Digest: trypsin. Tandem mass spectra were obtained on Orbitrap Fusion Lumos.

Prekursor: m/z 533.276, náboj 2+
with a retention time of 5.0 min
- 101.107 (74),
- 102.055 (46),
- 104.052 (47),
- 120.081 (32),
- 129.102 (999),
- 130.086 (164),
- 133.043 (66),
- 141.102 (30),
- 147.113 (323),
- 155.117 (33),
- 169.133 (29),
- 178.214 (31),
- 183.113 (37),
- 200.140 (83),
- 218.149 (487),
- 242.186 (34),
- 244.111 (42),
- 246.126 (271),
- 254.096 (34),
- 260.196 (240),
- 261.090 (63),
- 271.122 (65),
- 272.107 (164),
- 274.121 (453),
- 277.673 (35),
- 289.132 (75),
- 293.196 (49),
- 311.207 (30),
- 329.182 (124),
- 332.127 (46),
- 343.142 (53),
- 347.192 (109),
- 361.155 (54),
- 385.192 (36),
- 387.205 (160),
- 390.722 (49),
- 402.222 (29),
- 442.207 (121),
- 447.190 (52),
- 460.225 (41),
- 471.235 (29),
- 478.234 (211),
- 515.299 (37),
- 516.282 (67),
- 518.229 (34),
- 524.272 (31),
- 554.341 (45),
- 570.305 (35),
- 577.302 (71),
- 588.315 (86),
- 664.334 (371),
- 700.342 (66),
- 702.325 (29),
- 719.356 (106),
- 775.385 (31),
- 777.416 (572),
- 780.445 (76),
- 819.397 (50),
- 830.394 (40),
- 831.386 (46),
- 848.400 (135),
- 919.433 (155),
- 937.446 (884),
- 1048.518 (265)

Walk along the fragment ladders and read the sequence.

Precursor m/z 533.276 at 2+ works out to 1064.537 Da neutral mass.

Start at 19.018 (water plus a proton) and follow the y series from the C-terminus:
y1 147.113: +128.095 = K
y2 218.149: +71.036 = A
y3 347.192: +129.043 = E
y4 478.234: +131.042 = M
y5 577.302: +99.068 = V
y6 664.334: +87.032 = S
y7 777.416: +113.082 = L/I
y8 937.446: +160.030 = C(+57.02)
What remains between the final y ion and the whole peptide (MH+)? 128.10 = K

b series read N-terminus first; origin at a proton (1.007):
b2 289.132: +288.125 = possibly C(+57.02) + K (order not shown)
b(n) 588.315: +299.183 = possibly L/I + W (order not shown)
b(n) 719.356: +131.041 = M
b(n) 848.400: +129.044 = E
b(n) 919.433: +71.033 = A
Last b ion to MH+ minus water: 128.10 = K

KC(cam)LSVMEAK, calculated mass 1064.536 Da, is the peptide that was matched. Telling L from I takes more than these masses.

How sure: confident
Fragment matches:
a1 101.11
imm(E) 102.06
imm(M) 104.05
y1-H2O 129.10
y1-NH3 130.09
imm(C(cam)) 133.04
y1 147.11
y2-H2O 200.14
y2 218.15
internal C(cam)L-CO 246.13
internal ME 261.09
b2-H2O 271.12
b2-NH3 272.11
internal C(cam)L 274.12
b2 289.13
y3-H2O 329.18
internal MEA 332.13
internal C(cam)LS-H2O 343.14
y3 347.19
internal C(cam)LS 361.16
b3-NH3 385.19
internal SVME 447.19
b8^2 460.23
b4-H2O 471.24
y4 478.23
p-H2O^2 524.27
b5-H2O 570.31
y5 577.30
b5 588.32
y6 664.33
b6-NH3 702.33
b6 719.36
y7 777.42
b7-H2O 830.39
b7 848.40
b8 919.43
y8 937.45